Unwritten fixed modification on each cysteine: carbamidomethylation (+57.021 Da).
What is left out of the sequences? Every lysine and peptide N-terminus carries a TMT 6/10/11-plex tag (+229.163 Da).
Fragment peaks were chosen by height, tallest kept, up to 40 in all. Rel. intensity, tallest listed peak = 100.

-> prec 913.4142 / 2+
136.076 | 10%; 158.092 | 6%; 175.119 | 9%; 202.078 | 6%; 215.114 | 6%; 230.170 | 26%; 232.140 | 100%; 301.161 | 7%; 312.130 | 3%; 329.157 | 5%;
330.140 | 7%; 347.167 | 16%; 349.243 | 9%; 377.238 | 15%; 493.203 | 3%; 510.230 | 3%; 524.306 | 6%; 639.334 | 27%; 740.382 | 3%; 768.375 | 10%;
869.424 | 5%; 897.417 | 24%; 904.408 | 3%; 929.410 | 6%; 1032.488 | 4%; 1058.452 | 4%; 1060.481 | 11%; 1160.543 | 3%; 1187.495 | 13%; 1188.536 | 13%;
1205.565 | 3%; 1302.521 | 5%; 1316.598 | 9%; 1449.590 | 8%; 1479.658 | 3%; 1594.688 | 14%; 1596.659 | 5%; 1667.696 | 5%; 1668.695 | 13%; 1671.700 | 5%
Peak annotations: 136.076: imm(Y), 158.092: y1-NH3, 175.119: y1, 215.114: y2-NH3, 230.170: tag ion, 232.140: y2, 329.157: y3-H2O, 330.140: y3-NH3, 347.167: y3, 349.243: a1, 377.238: b1, 493.203: y4-NH3, 510.230: y4, 524.306: b2, 639.334: b3, 740.382: a4, 768.375: b4, 869.424: a5, 897.417: b5, 904.408: p-H2O^2+, 929.410: y7, 1032.488: a6, 1058.452: y8, 1060.481: b6, 1160.543: a7, 1187.495: y9, 1188.536: b7, 1302.521: y10, 1316.598: b8, 1449.590: y11, 1479.658: b9, 1594.688: b10
Possible sequences:
1) FFDEEYQQYN[Deamidated]GR (prob. 99%)
Modifications: deamidation on N10; Calculated monoisotopic mass: 1824.8158 Da; Precursor mass error: -1.1 ppm; Bonds covered: 11 of 11; Protein match: Diacylglycerol kinase (EU348_09090, A0A411DU42); Precursor neutral mass: 1824.814 Da

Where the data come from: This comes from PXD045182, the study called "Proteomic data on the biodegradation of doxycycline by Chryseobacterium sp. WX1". Material from Chryseobacterium sp. P567 was analysed. Sample conditions: strain: WX1; material: cells; time: 24 h; medium: doxycycline degradation medium. Enzyme: trypsin. The instrument in this experiment was Orbitrap Exploris 480; ions were fragmented by HCD.